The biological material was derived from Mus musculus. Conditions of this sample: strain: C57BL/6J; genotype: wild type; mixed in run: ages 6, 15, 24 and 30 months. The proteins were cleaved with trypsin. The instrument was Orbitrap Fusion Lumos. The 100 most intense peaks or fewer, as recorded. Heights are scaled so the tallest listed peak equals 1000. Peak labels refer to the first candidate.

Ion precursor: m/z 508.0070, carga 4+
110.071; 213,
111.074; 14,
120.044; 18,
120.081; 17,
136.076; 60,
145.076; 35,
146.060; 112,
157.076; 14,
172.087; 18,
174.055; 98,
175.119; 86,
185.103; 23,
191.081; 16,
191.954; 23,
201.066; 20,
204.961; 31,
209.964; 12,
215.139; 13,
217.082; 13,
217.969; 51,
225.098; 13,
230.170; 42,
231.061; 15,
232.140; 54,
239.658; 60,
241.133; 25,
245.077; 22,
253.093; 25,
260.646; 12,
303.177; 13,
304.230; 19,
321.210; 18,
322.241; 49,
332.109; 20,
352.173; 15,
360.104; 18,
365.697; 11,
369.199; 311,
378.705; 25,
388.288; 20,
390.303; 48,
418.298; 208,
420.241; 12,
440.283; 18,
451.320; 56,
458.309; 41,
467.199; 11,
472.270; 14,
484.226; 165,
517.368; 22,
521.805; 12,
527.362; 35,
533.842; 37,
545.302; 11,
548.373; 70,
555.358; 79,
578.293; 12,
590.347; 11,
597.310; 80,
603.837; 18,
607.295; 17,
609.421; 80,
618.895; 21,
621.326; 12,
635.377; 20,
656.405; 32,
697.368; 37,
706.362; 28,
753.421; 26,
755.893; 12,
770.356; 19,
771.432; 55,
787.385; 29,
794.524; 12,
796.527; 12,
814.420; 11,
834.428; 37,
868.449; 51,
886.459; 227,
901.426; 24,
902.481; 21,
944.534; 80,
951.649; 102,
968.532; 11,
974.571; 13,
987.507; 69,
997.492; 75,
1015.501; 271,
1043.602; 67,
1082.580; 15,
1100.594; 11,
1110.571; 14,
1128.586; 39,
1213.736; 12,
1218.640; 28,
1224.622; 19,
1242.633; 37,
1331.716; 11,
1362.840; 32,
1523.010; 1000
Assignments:
| m/z | ion |
|---|---|
| 175.119 | y1 |
| 232.140 | y2 |
| 369.199 | y3 |
| 185.103 | y3^2+ |
| 484.226 | y4 |
| 597.310 | y5 |
| 787.385 | y6 |
| 901.426 | y7 |
| 418.298 | b1 |
| 555.358 | b2 |
| 656.405 | b3 |
| 771.432 | b4 |
| 886.459 | b5 |
| 1015.501 | b6 |
| 1128.586 | b7 |
| 1242.633 | b8 |
| 352.173 | y3-17 |
| 467.199 | y4-17 |
| 770.356 | y6-17 |
| 753.421 | b4-18 |
| 868.449 | b5-18 |
| 997.492 | b6-18 |
| 1110.571 | b7-18 |
| 1224.622 | b8-18 |
| 390.303 | a1 |
| 527.362 | a2 |
| 987.507 | a6 |
| 1100.594 | a7 |
| 217.082 | int(TD) |
| 225.098 | int(DH-28) |
| 231.061 | int(DD) |
| 245.077 | int(DE) |
| 253.093 | int(DH) |
| 332.109 | int(TDD) |
| 360.104 | int(DDE) |
| 110.071 | immonium H |
| 111.074 | immonium H 13C |
Best candidate: [TMTpro]-LHTDDELNW[Trp->Kynurenin]LDHGR, fairly confident, 90%
Modifications: a TMTpro tag on the N-terminus and oxidation to kynurenine on W9
Chemical formula: C81[13C]7H134N24[15N]2O29
Precursor error: +0.2 ppm
Intensity explained: 46%
Bond coverage: 13 of 13
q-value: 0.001
From protein: Talin-1 (Tln1, P26039)
Location: 165-178
Protein's organism: Mus musculus
Order not shown by the fragments: none